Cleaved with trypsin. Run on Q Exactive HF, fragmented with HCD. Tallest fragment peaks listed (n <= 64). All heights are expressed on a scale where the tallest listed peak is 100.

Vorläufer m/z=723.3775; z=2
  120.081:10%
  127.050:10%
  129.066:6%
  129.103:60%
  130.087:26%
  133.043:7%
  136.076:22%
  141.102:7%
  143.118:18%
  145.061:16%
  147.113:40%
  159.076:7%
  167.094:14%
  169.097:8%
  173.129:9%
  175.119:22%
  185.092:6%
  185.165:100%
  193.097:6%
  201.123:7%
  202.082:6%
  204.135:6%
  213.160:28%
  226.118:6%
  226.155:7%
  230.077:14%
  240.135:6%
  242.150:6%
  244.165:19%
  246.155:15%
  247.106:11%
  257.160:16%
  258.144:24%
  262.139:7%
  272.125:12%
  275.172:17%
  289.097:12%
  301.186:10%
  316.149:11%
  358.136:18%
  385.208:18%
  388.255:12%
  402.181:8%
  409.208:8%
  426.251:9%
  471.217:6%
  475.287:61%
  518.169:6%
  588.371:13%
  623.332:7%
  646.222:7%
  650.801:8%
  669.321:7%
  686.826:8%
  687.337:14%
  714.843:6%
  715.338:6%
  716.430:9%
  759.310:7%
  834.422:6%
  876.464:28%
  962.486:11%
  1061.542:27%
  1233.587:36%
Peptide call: LVD[Carbamidomethyl]GQC[Carbamidomethyl]QISLQK
Estimated confidence: likely, 75%
Also possible: none found
Peak assignments: 185.165 a2 | 475.287 y4 | 129.103 y1-H2O | 147.113 y1 | 1233.587 y10 | 876.464 y7 | 213.160 b2 | 1061.542 y9 | 130.087 y1-NH3 | 258.144 y2-NH3 | 358.136 internal-D[Carbamidomethyl]GQ | 385.208 b3 | 275.172 y2 | 257.160 y2-H2O | 230.077 internal-D[Carbamidomethyl]G | 588.371 y5 | 289.097 internal-QC[Carbamidomethyl] | 272.125 internal-VD[Carbamidomethyl] | 388.255 y3 | 173.129 internal-IS-CO | 716.430 y6 | 402.181 internal-C[Carbamidomethyl]QI | 201.123 internal-IS | 133.043 imm C(cam) | 242.150 internal-QI | 202.082 internal-D[Carbamidomethyl]G-CO | 518.169 internal-D[Carbamidomethyl]GQC[Carbamidomethyl]